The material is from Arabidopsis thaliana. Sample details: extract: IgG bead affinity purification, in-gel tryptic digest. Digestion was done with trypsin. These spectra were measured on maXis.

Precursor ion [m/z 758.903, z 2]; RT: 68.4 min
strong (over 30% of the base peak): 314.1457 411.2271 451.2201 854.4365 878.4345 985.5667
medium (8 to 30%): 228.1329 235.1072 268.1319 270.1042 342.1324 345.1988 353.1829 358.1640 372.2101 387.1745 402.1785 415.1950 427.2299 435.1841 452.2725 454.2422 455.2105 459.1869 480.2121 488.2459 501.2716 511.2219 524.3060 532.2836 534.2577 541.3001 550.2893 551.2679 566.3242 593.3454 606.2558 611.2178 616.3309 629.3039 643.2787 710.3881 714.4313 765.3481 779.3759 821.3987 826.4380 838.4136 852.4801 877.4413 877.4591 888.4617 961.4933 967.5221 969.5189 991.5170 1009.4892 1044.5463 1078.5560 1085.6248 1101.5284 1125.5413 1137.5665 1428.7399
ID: NQALIDAGAIVPTSF
Assignment confidence: probable, 85%
PTMs: none; Chemical formula: C68H109N17O22; Intensity explained: 22%; Observed mass: 1515.791 Da; Residues whose order the peaks leave open: N1-A3, I5-A9, P12-F15
What each peak is:
y4 451.22
b3 314.15
b9 854.44
y5 550.29
b10 967.52
b4 427.23
y2-H2O 235.11
a9 826.44